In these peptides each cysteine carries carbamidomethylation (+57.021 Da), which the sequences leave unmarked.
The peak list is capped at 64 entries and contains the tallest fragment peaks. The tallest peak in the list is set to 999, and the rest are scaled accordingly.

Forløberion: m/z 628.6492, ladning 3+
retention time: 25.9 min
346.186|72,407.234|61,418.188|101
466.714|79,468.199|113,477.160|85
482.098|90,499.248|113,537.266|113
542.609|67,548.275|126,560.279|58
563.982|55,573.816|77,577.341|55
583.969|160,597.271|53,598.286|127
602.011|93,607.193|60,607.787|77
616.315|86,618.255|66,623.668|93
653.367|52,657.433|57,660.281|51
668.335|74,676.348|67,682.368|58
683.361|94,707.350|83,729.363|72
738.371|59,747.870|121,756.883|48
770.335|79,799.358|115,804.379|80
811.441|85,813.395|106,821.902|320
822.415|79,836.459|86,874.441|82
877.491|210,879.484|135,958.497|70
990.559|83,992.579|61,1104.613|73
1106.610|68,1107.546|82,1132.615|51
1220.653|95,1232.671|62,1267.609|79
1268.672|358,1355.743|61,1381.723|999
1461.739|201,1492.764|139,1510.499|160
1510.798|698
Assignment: EIMENYNIALRW[Dioxidation]TAK
Conf.: 35%
Ions assigned: y4 (537.27), y5-NH3 (676.35), y7 (877.49), y8 (990.56), y9 (1104.61), y11 (1381.72), y12-H2O (1492.76)

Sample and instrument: The sample under study is from Homo sapiens. The digesting enzyme was trypsin. The mass spectrometer used for acquisition was maXis.